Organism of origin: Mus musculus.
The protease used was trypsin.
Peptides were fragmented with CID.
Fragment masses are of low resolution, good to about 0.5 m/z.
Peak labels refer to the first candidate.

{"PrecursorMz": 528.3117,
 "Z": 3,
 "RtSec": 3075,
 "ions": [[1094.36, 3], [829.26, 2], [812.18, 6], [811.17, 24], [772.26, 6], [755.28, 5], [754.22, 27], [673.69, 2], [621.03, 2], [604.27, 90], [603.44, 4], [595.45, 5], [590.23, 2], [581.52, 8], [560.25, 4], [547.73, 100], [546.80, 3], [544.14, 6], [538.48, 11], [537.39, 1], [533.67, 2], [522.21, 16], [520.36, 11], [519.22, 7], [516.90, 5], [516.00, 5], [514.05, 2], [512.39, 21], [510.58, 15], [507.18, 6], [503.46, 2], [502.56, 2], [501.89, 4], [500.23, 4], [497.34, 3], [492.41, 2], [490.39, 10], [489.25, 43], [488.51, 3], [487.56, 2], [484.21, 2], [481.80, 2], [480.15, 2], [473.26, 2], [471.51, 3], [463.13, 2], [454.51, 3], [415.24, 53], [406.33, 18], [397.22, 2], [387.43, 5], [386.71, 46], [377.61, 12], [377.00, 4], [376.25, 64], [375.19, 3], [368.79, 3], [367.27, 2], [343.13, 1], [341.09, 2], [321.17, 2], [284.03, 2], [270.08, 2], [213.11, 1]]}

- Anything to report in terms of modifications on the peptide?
  Yes. The peptide carries the following: a TMT 6/10/11-plex tag on the N-terminus and a TMT 6/10/11-plex tag on K11.

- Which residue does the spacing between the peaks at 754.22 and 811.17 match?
  The interval measures 56.95 and matches glycine (G), residue mass 57.02.

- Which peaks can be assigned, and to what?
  [(376.25, "y1"), (489.25, "y2"), (560.25, "y3"), (772.26, "y5"), (386.71, "y5 2+"), (829.26, "y6"), (520.36, "y8 2+"), (544.14, "b3"), (754.22, "b5"), (811.17, "b6"), (512.39, "b8 2+"), (1094.36, "b9"), (547.73, "b9 2+"), (604.27, "b10 2+"), (538.48, "b9-H2O 2+"), (377.61, "b5 2+ or y5-H2O 2+"), (406.33, "b6 2+ or y6-H2O 2+"), (415.24, "y6 2+ or b2"), (522.21, "precursor-H2O 3+"), (490.39, "y2 M+1"), (755.28, "b5 M+1"), (812.18, "b6 M+1")]

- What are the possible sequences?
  {"(tmt)-GQEPLGPDALK(tmt)": "99%"}

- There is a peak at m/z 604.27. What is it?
  The ion observed at m/z 604.27 is b10 2+. It represents the first 10 residues (GQEPLGPDAL), charge 2+.

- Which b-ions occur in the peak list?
  b3, b5, b6, b8, b9 and b10.

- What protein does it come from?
  Ribosome quality control complex subunit TCF25 (Tcf25, Q8R3L2), residues 15 to 25.